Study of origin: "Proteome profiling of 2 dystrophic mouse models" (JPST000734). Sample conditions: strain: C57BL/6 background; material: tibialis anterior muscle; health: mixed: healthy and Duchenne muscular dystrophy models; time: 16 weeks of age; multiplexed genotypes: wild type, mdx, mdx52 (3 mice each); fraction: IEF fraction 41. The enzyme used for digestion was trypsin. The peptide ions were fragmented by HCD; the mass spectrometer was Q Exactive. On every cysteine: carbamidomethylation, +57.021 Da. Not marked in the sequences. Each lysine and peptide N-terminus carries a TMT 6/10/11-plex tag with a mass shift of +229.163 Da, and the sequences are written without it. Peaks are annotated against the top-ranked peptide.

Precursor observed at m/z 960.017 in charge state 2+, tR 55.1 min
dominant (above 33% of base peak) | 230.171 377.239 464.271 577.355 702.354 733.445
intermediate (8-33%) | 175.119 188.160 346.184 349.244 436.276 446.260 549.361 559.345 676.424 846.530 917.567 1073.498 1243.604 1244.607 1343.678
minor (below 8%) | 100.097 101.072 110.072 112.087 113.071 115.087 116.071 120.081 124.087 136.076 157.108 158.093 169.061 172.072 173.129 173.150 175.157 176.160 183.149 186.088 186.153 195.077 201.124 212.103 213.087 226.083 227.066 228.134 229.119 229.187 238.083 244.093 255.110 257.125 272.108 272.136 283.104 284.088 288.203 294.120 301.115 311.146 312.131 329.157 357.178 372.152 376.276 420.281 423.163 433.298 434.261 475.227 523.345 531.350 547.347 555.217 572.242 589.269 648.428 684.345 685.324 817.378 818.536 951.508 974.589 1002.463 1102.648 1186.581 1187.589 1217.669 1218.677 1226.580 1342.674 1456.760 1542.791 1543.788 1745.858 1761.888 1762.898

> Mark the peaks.
y1 +R 175.12, y3 +GN 346.18, y4 +E 475.23, y5 +N 589.27, y6 +L 702.35, y7 +D 817.38, y9 +GQ 1002.46, y10 +A 1073.50, y11 +I 1186.58, y12 +G 1243.60, y13 +V 1342.67, y15 +SL 1542.79, b1 +F 377.24, b2 +S 464.27, b3 +L 577.36, b4 +V 676.42, b5 +G 733.45, b6 +I 846.53, b7 +A 917.57, b8 +G 974.59, b9 +Q 1102.65, b10 +D 1217.67, y1-18 157.11, y1-17 158.09, y2-17 272.14, y3-17 329.16, y5-17 572.24, y6-18 684.35, y6-17 685.32, y12-17 1226.58, b2-18 446.26, b3-18 559.35, a1 349.24, a2 436.28, a3 549.36, a4 648.43, a6 818.54, prec-17^2 951.51, internal-GN 172.07, internal-SL-28 173.13, internal-GQ 186.09, internal-SL 201.12, internal-LN 228.13, internal-DL 229.12, internal-QD 244.09, internal-AGQ 257.13, internal-GQD 301.12, internal-QDL 357.18, internal-AGQD 372.15, imm(Q) 101.07, imm(R-17) 112.09, imm(F) 120.08, cleaved tag 230.17, y11 13C 1187.59, b10 13C 1218.68, y12 13C 1244.61, y13 13C 1343.68, y15 13C 1543.79

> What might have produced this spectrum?
1. FSLVGIAGQDLNEGNR | confident, 99%

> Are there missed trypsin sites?
The peptide contains none.

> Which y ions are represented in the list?
y1, y3, y4, y5, y6, y7, y9, y10, y11, y12, y13 and y15.

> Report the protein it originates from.
Plastin-2 (Lcp1, Q61233), residues 473 to 488.